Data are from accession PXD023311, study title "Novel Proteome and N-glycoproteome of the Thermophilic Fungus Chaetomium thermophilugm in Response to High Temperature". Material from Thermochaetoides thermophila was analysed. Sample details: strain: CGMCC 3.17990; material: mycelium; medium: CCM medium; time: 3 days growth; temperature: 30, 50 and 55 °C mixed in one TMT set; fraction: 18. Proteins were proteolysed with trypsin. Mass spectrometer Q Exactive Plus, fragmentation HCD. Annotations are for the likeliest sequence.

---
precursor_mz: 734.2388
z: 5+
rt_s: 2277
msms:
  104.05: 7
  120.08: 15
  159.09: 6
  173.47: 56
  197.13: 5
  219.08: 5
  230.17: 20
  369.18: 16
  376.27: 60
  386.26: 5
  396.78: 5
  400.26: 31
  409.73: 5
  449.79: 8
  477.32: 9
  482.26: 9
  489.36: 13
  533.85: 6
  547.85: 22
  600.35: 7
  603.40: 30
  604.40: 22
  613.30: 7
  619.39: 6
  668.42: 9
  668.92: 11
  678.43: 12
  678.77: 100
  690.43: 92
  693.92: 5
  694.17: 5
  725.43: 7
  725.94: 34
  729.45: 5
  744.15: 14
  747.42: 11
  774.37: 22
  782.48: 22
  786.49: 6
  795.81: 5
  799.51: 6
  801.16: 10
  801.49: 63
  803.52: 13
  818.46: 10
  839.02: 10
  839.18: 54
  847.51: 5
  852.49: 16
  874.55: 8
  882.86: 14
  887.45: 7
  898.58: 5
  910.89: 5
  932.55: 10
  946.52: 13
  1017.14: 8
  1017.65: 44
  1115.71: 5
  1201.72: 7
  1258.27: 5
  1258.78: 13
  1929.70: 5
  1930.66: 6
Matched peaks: b12+++ (678.77), y4+ (690.43), b16+++ (801.49), y1+ (376.27), b17+++ (839.18), b12++ (1017.65), b9++ (725.94), b3++ (400.26), y3+ (603.40), b10++ (782.48), b7++ (604.40), b6++ (547.85), intact tag (230.17), internal-PVGD (369.18), b18+++ (882.86), b14+++ (744.15), b17++ isotope (1258.78), y5+ (803.52), y2+ (489.36), b8++ isotope (668.92), b11++ (839.02), b8++ (668.42), internal-PVGDL (482.26), y6+ (874.55), b4++ (449.79), b16++ (1201.72), imm(M) (104.05), internal-PVGDLM (613.30), b3+ (799.51), y5-NH3+ (786.49), internal-M(+15.99)A (219.08), b4+ (898.58), b14++ (1115.71), b17++ (1258.27), internal-VP (197.13)
Best hit: (+229.16)-K(+229.16)PDVPVLQDLLK(+229.16)PVGDLMM(+15.99)AISNIK(+229.16)
ID confidence: 55%
Runners-up: (+229.16)-K(+229.16)PDVPVLQDLLK(+229.16)PVGDLM(+15.99)MAISNIK(+229.16) (prob. 45%)
The peaks do not settle the modification site.
Protein's organism: Chaetomium thermophilum
Measured neutral mass: 3666.158 Da